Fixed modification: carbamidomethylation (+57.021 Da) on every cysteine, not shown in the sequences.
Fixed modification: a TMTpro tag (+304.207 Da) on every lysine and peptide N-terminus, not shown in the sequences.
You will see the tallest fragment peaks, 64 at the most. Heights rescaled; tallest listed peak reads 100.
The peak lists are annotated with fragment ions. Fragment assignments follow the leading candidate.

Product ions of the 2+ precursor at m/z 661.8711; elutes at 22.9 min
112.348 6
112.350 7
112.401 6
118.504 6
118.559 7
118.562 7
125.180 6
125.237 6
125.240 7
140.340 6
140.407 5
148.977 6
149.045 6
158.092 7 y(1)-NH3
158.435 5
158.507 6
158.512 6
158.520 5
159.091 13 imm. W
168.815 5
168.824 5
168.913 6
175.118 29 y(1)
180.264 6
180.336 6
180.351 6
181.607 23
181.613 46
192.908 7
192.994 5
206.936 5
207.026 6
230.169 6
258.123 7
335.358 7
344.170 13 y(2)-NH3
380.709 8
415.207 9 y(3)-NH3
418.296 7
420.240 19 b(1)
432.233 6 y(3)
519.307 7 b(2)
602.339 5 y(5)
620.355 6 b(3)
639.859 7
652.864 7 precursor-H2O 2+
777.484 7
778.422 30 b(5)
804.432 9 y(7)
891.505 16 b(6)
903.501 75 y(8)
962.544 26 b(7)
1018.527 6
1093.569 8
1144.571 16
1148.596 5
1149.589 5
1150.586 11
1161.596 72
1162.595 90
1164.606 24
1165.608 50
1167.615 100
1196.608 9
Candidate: DVTTGIAWR
Match confidence: firm, 99%
Molecular formula: C53[13C]7H96N14[15N]2O17
Error: -2.9 ppm
Explained intensity: 29%
Cleavages seen: 8 of 8
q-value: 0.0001
Source protein: GATOR2 complex protein WDR24 (WDR24, Q96S15)
Protein positions: 298-306
Taxon: Homo sapiens
Observed mass: 1321.728 Da
Residues whose order the peaks leave open: none

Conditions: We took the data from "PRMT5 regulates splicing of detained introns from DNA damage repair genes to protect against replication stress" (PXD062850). The sample material stems from Homo sapiens. Experimental condition: material: Merkel cell carcinoma cells. Cleaved with trypsin. Note that the data were acquired on Orbitrap Eclipse with HCD fragmentation.